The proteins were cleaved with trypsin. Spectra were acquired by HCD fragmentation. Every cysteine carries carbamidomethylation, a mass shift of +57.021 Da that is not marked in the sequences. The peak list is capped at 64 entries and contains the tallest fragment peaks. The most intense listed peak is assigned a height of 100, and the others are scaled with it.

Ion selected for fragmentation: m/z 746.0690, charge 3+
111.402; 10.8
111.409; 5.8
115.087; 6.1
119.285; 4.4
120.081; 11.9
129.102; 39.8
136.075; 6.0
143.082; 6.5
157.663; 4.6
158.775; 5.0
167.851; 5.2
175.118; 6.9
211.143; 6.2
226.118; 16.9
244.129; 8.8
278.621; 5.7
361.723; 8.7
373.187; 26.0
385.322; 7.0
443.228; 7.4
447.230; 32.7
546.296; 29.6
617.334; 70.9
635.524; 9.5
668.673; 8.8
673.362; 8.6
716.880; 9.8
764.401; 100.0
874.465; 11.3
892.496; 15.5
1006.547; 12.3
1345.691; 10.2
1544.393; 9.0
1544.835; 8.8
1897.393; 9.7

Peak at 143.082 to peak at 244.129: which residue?
That is a gap of 101.047, so it matches threonine (T) (residue mass 101.048).

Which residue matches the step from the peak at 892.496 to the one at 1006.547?
The difference is 114.051, which corresponds to asparagine (N), residue mass 114.043.

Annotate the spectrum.
175.12  y1+
447.23  y5+
546.30  y6+
617.33  y7+
764.40  y8+
892.50  y9+
1006.55  y10+
673.36  y13++
716.88  y14++
143.08  b2+
244.13  b3+
226.12  b3-H2O+
373.19  b4-H2O+
115.09  a2+
211.14  int PL
120.08  F immonium

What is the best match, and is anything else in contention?
AATFVKWSPLENKFAVGSGAR, very high

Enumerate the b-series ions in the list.
b2 and b3.

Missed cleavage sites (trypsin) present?
2 missed: after K6 and K13.

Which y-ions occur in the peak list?
y1, y5, y6, y7, y8, y9, y10, y13 and y14.

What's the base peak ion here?
m/z 764.401 is labelled y8+, which refers to the last 8 residues (FAVGSGAR), charge 1+.